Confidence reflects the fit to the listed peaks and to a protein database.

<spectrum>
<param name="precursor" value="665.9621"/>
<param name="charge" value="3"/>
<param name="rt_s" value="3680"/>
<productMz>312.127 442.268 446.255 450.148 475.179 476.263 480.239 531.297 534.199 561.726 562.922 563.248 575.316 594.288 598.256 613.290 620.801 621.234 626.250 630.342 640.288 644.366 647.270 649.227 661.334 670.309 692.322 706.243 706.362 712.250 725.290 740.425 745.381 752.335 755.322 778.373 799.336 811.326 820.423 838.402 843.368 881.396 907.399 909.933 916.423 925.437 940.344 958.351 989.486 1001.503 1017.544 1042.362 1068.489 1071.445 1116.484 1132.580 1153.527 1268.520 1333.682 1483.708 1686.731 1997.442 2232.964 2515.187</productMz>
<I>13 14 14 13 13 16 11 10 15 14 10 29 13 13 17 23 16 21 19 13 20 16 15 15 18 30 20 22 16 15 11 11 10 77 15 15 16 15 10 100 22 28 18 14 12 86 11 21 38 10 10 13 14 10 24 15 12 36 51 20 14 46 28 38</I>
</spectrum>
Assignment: FSGW(+15.99)YDADLSPAGHEEAK (prob. 0.35); or something else (prob. 0.65)
Precursor neutral mass: 1994.864 Da
Fragment matches: 613.29 [y5], 670.31 [y6], 838.40 [y8], 881.40 [y16^2], 925.44 [y9], 940.34 [b8-18], 958.35 [b8], 1071.45 [b9], 1153.53 [y11], 1686.73 [y15-18]

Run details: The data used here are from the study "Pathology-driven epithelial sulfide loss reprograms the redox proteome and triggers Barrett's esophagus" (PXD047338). The material is from Homo sapiens. The sample: material: esophageal biopsy. Digestion enzyme: trypsin. Instrument used: timsTOF Pro 2.